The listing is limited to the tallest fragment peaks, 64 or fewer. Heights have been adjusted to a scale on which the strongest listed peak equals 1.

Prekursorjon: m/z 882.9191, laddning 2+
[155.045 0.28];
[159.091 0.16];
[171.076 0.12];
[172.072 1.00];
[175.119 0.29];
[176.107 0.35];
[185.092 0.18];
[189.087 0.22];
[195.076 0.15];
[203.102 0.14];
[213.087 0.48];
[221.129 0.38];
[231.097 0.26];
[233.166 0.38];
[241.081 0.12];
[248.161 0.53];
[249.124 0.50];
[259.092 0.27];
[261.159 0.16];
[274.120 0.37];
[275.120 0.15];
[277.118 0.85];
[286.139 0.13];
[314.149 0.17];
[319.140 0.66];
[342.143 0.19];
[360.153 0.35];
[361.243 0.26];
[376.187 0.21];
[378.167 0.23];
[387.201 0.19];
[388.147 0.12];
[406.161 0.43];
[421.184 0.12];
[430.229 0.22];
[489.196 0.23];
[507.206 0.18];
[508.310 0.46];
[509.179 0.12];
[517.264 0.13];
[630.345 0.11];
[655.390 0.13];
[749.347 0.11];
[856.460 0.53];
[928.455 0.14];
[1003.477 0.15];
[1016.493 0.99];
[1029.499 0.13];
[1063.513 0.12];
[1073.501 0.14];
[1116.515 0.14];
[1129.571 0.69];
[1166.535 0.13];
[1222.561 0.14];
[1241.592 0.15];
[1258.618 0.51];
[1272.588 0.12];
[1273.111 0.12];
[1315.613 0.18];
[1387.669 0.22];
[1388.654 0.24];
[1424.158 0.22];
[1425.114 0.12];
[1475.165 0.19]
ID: ETFEELC[Carbamidomethyl]SNFFLTK (prob. 0.90)
Mods: carbamidomethylation on C7; Calculated monoisotopic mass: 1763.8076 Da; Error: +9.1 ppm; Share of listed intensity explained: 40%; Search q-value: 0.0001; Observed mass: 1763.824 Da
Marked peaks:
| m/z | ion |
|---|---|
| 203.102 | a2 |
| 213.087 | b2-H2O |
| 231.097 | b2 |
| 248.161 | y2 |
| 360.153 | b3-H2O |
| 361.243 | y3 |
| 378.167 | b3 |
| 406.161 | int FEE |
| 489.196 | b4-H2O |
| 507.206 | b4 |
| 508.310 | y4 |
| 509.179 | int C[Carbamidomethyl]SNF |
| 655.390 | y5 |
| 749.347 | b6 |
| 856.460 | y7 |
| 1016.493 | y8 |
| 1129.571 | y9 |
| 1241.592 | y10-NH3 |
| 1258.618 | y10 |
| 1387.669 | y11 |

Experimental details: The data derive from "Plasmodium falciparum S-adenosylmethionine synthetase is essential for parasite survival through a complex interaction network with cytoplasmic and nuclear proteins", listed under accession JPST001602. The sample: organism: Plasmodium falciparum; strain: NF54; extract: streptavidin pull-down of biotinylated proteins; method: nanoLC-MS/MS Orbitrap Exploris 480 DDA positive mode. The proteins underwent trypsin digestion. The fragments were produced by HCD.